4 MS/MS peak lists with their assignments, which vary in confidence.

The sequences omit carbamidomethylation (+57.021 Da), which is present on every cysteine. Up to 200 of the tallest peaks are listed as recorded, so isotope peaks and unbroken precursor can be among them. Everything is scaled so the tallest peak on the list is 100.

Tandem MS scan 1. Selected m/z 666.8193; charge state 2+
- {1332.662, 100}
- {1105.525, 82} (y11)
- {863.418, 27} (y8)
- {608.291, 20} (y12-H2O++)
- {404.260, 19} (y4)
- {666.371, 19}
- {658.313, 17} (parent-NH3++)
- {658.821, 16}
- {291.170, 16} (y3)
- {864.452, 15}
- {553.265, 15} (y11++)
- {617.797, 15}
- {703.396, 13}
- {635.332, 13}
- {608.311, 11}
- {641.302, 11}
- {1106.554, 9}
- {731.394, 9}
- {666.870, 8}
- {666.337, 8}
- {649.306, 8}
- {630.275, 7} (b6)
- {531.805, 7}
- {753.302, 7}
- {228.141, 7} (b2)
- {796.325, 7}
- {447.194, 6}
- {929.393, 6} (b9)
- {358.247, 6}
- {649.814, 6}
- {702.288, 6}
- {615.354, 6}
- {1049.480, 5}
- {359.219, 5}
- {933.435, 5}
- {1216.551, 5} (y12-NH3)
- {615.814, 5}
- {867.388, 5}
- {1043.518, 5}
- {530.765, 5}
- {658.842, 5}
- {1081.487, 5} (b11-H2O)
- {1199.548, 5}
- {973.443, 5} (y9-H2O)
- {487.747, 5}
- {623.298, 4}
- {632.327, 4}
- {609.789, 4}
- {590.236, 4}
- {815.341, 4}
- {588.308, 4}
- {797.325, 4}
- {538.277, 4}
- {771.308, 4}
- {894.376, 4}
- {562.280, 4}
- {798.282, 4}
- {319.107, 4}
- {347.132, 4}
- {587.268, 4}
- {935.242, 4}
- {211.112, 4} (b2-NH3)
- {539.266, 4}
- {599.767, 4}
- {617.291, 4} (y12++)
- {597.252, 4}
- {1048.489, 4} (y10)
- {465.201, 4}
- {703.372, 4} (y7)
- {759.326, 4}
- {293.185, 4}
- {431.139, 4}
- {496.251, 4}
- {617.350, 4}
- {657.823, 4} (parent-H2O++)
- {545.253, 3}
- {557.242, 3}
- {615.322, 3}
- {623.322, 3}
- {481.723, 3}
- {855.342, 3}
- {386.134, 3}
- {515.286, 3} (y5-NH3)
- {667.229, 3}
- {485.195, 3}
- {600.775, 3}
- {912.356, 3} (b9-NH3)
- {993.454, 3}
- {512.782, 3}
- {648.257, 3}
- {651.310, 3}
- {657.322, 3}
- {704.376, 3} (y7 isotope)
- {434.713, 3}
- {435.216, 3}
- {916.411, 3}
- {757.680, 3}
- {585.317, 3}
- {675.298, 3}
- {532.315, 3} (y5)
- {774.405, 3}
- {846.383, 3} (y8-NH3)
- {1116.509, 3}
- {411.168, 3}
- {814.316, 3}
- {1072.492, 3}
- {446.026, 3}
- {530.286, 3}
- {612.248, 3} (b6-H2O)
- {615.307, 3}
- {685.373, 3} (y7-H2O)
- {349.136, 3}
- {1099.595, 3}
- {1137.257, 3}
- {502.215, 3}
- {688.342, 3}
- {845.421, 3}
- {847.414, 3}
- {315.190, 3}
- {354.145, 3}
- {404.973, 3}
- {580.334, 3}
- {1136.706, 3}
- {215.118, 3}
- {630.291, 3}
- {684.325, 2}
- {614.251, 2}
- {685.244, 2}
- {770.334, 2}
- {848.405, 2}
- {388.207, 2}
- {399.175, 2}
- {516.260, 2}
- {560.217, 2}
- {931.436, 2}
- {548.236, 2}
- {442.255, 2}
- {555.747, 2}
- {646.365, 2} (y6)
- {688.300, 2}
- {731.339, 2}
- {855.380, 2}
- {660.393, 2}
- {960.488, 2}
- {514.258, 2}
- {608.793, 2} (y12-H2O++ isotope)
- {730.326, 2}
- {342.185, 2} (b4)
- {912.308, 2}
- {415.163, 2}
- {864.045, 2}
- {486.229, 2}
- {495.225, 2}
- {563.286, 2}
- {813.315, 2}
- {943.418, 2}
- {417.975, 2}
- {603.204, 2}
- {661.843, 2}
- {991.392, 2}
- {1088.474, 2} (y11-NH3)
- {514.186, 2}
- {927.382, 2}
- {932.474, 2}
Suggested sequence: VQGGQCGNQIGSK (almost certain)
Backbone bonds with an ion: 10 of 12; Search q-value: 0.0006; Protein: Tubulin beta-1 chain (TUBB1, P12411); Position in protein: 7-19; Organism: Arabidopsis thaliana; Peptide ends: one end was not made by the enzyme; Residues whose order the peaks leave open: G11-K13

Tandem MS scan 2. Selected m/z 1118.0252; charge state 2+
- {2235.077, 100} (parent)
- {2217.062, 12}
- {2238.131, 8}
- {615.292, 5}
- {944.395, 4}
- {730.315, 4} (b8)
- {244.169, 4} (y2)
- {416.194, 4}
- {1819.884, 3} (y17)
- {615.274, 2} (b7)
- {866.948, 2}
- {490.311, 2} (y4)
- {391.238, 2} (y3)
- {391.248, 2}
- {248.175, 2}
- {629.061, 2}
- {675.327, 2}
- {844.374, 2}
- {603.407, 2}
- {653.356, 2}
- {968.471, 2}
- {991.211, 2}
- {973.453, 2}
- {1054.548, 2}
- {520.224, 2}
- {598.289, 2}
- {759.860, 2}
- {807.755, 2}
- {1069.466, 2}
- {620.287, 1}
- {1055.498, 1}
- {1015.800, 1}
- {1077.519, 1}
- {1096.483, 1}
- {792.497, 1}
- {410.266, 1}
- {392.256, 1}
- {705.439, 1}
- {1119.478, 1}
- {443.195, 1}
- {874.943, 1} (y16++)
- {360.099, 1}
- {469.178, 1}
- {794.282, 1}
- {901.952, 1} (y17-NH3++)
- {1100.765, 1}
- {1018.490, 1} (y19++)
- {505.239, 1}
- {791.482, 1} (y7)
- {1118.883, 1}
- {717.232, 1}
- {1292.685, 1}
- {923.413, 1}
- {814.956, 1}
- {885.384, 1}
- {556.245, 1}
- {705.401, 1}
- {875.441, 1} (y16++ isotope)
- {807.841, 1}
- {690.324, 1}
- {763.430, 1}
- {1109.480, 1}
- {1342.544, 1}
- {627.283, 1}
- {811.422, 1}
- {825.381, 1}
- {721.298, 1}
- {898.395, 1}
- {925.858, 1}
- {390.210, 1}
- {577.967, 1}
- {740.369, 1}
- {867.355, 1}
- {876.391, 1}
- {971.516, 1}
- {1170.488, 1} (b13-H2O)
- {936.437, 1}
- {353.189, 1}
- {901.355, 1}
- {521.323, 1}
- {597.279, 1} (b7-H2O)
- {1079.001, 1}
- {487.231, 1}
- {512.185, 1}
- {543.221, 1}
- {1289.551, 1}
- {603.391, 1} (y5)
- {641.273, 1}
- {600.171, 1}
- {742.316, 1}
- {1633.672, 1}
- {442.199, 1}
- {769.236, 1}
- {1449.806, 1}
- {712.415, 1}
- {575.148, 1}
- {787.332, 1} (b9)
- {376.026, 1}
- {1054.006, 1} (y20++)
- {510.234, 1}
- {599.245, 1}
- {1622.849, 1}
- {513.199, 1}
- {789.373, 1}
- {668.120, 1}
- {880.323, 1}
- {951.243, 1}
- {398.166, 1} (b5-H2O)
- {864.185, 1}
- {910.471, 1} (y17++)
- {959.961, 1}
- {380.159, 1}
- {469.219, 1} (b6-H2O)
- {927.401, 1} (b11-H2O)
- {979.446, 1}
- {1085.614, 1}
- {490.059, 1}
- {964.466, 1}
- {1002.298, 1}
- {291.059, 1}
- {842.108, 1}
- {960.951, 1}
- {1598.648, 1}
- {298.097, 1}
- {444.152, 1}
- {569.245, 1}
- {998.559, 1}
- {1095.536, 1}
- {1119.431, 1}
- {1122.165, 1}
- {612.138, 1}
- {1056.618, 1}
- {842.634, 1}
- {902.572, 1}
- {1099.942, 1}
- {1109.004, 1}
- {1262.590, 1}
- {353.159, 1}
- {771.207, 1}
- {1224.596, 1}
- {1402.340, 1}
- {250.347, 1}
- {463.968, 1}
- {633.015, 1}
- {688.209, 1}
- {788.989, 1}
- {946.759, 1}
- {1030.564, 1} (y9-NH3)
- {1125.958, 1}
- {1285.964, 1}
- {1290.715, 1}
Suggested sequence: GAATDAQN[+0.9840]GGTENQQSTIVFPK (more likely than not)

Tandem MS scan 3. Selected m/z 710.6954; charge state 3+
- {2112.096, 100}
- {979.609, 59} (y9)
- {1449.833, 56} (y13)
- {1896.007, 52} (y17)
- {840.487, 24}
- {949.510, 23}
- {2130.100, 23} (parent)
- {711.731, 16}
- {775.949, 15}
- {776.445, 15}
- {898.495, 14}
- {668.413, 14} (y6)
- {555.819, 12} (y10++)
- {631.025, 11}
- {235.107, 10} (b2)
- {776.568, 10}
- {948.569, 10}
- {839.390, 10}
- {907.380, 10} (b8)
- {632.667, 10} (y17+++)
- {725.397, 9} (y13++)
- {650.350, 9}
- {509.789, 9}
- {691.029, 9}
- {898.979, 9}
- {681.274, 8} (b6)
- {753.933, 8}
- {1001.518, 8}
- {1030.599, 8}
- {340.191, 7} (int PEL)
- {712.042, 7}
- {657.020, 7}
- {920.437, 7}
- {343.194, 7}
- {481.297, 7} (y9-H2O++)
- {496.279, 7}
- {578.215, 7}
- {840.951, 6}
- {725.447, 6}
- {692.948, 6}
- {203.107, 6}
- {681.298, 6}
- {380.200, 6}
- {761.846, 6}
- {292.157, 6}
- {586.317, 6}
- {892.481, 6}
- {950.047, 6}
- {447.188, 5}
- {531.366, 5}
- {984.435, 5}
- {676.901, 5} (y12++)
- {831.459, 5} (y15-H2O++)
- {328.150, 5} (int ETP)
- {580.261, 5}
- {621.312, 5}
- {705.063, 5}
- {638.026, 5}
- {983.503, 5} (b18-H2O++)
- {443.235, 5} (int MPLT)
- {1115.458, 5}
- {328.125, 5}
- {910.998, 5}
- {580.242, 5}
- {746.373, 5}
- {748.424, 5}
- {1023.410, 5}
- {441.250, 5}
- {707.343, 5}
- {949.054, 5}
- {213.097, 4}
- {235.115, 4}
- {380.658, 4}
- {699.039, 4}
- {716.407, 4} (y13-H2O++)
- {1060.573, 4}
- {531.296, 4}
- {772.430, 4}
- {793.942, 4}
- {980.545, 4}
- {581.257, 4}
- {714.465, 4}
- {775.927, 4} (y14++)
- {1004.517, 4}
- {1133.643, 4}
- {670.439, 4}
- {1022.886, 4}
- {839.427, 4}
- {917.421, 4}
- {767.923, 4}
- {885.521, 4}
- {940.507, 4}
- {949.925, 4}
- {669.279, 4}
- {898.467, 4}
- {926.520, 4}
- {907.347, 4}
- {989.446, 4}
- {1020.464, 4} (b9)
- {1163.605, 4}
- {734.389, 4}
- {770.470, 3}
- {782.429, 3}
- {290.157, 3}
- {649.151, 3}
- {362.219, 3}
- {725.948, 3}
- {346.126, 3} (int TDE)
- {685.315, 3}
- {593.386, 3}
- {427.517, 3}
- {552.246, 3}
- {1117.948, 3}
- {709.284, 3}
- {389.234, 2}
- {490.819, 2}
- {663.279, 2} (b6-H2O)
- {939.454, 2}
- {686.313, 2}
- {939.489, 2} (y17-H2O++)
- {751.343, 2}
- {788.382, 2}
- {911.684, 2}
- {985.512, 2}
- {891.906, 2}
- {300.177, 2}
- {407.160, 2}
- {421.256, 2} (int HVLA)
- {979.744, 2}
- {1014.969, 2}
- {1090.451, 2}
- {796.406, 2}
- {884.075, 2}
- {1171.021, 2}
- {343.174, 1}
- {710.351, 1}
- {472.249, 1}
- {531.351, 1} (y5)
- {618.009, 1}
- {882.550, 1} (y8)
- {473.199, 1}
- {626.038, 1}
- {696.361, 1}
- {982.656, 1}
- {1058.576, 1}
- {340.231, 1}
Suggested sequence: YATDETPELMPLTHVLATK (about even)

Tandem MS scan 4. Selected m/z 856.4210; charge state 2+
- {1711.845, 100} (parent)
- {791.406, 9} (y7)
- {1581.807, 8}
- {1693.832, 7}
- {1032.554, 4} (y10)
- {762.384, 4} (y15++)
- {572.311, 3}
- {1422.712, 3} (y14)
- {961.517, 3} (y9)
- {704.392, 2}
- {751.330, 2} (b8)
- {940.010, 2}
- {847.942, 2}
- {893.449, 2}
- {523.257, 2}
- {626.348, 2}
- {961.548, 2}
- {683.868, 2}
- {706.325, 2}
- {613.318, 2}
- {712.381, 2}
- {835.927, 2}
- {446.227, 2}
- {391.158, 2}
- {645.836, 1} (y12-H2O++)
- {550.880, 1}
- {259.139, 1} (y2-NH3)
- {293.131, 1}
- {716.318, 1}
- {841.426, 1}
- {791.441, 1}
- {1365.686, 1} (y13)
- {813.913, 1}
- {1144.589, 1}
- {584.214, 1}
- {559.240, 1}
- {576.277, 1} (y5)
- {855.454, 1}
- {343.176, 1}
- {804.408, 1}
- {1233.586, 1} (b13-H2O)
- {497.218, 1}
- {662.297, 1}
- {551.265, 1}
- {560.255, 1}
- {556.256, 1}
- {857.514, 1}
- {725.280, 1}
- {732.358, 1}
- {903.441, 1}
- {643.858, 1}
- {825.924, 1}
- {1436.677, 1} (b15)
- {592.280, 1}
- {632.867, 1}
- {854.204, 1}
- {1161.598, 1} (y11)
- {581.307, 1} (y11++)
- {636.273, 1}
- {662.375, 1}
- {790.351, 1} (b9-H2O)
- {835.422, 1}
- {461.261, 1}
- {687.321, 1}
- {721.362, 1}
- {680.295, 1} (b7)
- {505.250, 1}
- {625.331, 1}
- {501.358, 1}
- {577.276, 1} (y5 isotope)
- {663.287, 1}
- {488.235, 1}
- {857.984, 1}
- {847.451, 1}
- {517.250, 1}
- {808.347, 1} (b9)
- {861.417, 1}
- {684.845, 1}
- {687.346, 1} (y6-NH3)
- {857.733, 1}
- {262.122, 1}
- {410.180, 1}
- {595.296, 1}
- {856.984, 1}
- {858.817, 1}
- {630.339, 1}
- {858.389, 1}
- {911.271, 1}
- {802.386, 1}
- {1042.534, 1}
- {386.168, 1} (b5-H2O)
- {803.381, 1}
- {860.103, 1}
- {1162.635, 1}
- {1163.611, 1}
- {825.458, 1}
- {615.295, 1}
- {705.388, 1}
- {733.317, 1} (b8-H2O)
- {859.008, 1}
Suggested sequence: STTGGFEAGISKDGQTR (highly likely)
Backbone bonds with an ion: 10 of 16; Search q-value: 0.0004; Peptide ends: one end was not made by the enzyme; Residues whose order the peaks leave open: S1-T2, G5-F6, S11-K12, D13-Q15, T16-R17

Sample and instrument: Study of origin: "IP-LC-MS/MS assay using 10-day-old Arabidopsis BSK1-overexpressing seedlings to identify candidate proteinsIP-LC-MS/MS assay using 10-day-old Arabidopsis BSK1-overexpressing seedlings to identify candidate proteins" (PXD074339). The sample analysed here came from Arabidopsis thaliana. The study seeks proteins that interact with the kinase BSK1 in Arabidopsis. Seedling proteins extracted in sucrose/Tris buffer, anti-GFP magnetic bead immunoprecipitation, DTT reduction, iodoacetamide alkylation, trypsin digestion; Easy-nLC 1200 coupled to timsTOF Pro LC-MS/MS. Proteins were subjected to digestion with trypsin. Peptides were fragmented with CID and the spectra were recorded on timsTOF Pro.